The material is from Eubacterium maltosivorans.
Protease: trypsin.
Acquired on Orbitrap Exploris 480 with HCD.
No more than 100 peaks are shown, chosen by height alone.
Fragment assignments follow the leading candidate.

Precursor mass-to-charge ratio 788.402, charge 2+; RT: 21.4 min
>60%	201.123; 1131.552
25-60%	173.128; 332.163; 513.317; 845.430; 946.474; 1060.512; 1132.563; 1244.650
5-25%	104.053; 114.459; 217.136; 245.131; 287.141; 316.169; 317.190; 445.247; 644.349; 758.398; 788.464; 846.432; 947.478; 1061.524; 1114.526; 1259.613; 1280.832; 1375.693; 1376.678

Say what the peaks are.
104.05 Imm-M, 173.13 a2, 201.12 b2, 217.14 internal-MI-CO, 245.13 internal-MI, 316.17 internal-MIA, 317.19 y3, 332.16 b3, 445.25 b4, 513.32 y5, 644.35 y6, 758.40 y7, 845.43 y8, 846.43 y8 iso1, 946.47 y9, 947.48 y9 iso1, 1060.51 y10, 1061.52 y10 iso1, 1114.53 y11-NH3, 1131.55 y11, 1132.56 y11 iso1, 1244.65 y12, 1259.61 b12, 1375.69 y13

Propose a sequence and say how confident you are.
{"TVMIANTSNMPVAAR": "99%"}

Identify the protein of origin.
V-type ATP synthase alpha chain (atpA, A0A4P9C5I3), residues 297 to 311.

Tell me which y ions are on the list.
y3, y5, y6, y7, y8, y9, y10, y11, y12 and y13.

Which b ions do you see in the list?
b2, b3, b4 and b12.

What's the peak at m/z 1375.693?
The m/z 1375.693 peak is y13, meaning the last 13 residues (MIANTSNMPVAAR), charge 1+.